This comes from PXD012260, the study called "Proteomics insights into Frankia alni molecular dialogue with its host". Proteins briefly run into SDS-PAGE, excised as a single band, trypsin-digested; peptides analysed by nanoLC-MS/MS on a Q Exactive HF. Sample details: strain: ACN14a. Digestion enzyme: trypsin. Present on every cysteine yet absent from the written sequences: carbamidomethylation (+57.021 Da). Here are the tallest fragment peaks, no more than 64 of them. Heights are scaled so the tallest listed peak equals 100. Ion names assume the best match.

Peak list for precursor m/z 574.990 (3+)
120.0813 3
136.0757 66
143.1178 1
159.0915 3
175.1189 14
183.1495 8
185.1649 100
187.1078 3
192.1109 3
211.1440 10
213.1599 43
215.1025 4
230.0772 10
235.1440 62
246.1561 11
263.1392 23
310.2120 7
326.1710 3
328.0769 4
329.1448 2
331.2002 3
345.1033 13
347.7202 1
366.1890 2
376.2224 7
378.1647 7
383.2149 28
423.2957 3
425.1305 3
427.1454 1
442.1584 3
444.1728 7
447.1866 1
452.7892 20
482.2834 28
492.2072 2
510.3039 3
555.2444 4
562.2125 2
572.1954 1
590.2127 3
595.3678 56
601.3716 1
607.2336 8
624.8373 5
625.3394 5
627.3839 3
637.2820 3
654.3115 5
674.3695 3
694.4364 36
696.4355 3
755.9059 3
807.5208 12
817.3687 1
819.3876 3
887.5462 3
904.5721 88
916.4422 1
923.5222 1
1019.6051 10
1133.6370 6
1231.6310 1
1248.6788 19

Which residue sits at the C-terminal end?
Arginine (R).

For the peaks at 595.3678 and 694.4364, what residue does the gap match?
Gap 99.0686: valine (V), residue mass 99.0684.

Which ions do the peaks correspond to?
ion	m/z
y1 +R	175.1189
y2 +A	246.1561
y3 +H	383.2149
y3(2+)	192.1109
y4 +V	482.2834
y5 +L	595.3678
y6 +V	694.4364
y6(2+)	347.7202
y7 +L	807.5208
y8 +P	904.5721
y8(2+)	452.7892
y9 +D	1019.6051
y9(2+)	510.3039
y10 +N	1133.6370
y11 +D	1248.6788
y11(2+)	624.8373
y12(2+) +V	674.3695
y13(2+) +Y	755.9059
b2 +IV	213.1599
b3 +Y	376.2224
b7	819.3876
b8 +P	916.4422
y3-NH3	366.1890
y8-NH3	887.5462
a2	185.1649
int. PL-CO	183.1495
int. VD-CO	187.1078
int. PL	211.1440
int. VD	215.1025
int. DN	230.0772
int. VY-CO	235.1440
int. VY	263.1392
int. PLV	310.2120
int. DPL	326.1710
int. VDN	329.1448
int. DND	345.1033
int. YVD	378.1647
int. PLVL	423.2957
int. DNDP	442.1584
int. VDND	444.1728
int. YVDN	492.2072
imm. Y	136.0757
y11(2+) iso1	625.3394

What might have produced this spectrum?
IVYVDNDPLVLVHAR
Certainty: probable, 90%
Other candidates: IVYVDNDPIVLVHAR, unlikely, 10%
Mass alone cannot separate the I and L versions.

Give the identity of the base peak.
The signal at m/z 185.1649 is annotated a2: the first 2 residues (IV), charge 1+, minus CO.

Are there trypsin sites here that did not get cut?
No, none.

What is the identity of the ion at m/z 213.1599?
The signal at m/z 213.1599 corresponds to b2, namely the first 2 residues (IV), charge 1+.

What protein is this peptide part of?
S-adenosyl methyltransferase (FRAAL0152, Q0RUB2), residues 115 to 129 (shared; other genes: 1).